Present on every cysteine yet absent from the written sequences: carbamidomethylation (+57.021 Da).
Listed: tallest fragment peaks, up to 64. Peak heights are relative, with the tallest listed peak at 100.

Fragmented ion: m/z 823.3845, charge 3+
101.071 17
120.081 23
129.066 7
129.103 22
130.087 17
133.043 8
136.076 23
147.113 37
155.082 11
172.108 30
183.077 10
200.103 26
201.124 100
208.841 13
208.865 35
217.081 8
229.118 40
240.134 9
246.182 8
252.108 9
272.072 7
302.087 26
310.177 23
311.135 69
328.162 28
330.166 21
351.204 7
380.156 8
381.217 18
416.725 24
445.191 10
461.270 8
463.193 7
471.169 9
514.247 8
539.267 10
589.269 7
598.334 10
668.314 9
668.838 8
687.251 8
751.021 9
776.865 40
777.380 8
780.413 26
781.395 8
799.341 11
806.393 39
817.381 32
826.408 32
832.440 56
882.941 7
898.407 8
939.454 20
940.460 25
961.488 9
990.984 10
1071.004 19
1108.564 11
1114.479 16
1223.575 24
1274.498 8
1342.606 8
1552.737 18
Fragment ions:
201.124,internal-VT
311.135,b3-17
832.440,y7
229.118,internal-DI
776.865,y13^2
147.113,y1
817.381,p-18^3
826.408,y14^2
172.108,a2
328.162,b3
200.103,b2
940.460,y16^2
1223.575,y10
416.725,y7^2
120.081,imm(F)
129.103,y1-18
330.166,internal-TDI
1071.004,y18^2
1552.737,y13
130.087,y1-17
101.071,a1
1114.479,b10-18
1108.564,y9
799.341,b7-18
183.077,b2-17
598.334,y5
445.191,internal-TDLD
990.984,y17^2
252.108,internal-HN
471.169,b4-17
961.488,y8
461.270,y4
217.081,internal-TD
668.838,y11^2
687.251,b6-17
1342.606,b12-18
246.182,y2
133.043,imm(C(cam))
898.407,b8-18
882.941,y15^2
Top hit: QAQCTDIVTDLDFEPHHNTVK
Match probability: 0.99
Modifications: only the fixed ones
Monoisotopic mass: 2467.1438 Da
Backbone bonds with an ion: 16 of 20
Protein's organism: Arabidopsis thaliana
Measured neutral mass: 2467.132 Da

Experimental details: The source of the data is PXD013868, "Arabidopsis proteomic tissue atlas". Sample source (organism): Arabidopsis thaliana. Digest: trypsin. The spectra come from Q Exactive HF, and fragmentation was by HCD.